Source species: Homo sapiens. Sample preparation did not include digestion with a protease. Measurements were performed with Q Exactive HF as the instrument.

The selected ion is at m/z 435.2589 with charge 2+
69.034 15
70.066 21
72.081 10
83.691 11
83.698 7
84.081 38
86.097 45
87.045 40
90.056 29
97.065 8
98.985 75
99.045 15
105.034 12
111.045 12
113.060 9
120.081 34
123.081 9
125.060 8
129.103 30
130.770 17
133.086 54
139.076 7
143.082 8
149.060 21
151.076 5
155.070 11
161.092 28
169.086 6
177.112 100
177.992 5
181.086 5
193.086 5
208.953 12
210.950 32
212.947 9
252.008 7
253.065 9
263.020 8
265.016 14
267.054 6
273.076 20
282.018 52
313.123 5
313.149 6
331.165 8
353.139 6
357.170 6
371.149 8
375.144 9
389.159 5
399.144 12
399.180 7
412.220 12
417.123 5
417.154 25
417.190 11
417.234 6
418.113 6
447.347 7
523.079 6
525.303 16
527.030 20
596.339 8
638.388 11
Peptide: KADPLALAA
Match confidence: 55%
Alternatives: NPSLILAAA, probability 35%
Different peptides fit this precursor.
Ion assignments (first sequence):
ion	m/z
y1 +A	90.056
y2 +A	161.092
b4	412.220
b5 +L	525.303
b6 +A	596.339
y2-H2O	143.082
immonium P	70.066
immonium K-NH3	84.081
immonium L/I	86.097